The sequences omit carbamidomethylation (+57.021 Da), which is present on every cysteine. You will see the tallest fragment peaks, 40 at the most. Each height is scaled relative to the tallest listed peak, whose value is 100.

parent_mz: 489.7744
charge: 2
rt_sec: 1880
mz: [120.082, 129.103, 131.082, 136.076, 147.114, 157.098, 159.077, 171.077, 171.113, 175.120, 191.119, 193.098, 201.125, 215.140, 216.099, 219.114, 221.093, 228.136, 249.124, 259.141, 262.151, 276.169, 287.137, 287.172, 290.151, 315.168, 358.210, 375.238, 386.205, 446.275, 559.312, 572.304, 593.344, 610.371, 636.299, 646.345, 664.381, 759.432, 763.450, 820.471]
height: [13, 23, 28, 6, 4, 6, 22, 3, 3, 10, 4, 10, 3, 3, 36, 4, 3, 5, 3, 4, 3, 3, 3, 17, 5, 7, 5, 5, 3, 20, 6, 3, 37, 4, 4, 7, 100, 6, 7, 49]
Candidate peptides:
- SAGVAFAVTR, probability 99%
Modified residues: none
Monoisotopic mass: 977.5294 Da
Precursor mass error: +4.9 ppm
Explained intensity: 86%
Neutral mass: 977.534 Da
Order not fixed by the main ion series: S1-A2
Assignments:
  120.082 Imm-F
  129.103 int GV-CO
  131.082 a2
  157.098 int GV
  159.077 b2
  171.113 int VA
  175.120 y1
  191.119 int AF-CO
  201.125 int VT
  216.099 b3
  219.114 int AF
  228.136 int AGV
  259.141 y2-NH3
  276.169 y2
  287.172 a4
  290.151 int AFA
  315.168 b4
  358.210 y3-NH3
  375.238 y3
  386.205 b5
  446.275 y4
  593.344 y5
  664.381 y6
  763.450 y7
  820.471 y8

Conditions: This one is from Homo sapiens. Peptides were fragmented with HCD.